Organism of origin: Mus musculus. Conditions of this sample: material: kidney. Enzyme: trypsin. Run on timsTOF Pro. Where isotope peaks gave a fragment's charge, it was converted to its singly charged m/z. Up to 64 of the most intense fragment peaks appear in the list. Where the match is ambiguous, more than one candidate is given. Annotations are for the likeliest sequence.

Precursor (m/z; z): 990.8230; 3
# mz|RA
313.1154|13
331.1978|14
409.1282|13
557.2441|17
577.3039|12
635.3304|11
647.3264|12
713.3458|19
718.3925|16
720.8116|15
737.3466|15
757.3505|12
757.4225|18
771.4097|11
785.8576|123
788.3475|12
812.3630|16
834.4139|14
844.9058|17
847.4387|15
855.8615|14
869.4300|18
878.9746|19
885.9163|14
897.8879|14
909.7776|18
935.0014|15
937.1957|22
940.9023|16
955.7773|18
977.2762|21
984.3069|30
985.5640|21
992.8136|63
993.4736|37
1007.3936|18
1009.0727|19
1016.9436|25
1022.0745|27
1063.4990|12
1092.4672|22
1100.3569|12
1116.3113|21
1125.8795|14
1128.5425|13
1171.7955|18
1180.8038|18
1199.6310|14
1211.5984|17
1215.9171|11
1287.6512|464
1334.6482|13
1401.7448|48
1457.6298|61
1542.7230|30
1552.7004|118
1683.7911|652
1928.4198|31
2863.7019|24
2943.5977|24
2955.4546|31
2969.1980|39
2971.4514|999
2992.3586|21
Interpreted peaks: b9^2 557.2441, y10-18^2 635.3304, y5 718.3925, y12^2 757.4225, b14^2 785.8576, y6 847.4387, y10 1287.6512, b13 1457.6298, b14-18 1552.7004, b15 1683.7911
Likeliest peptide: FPHLHSC(cam)FSGGETLLPETLENWK(lac)AK (prob. 35%); alternatively another sequence or form (prob. 65%)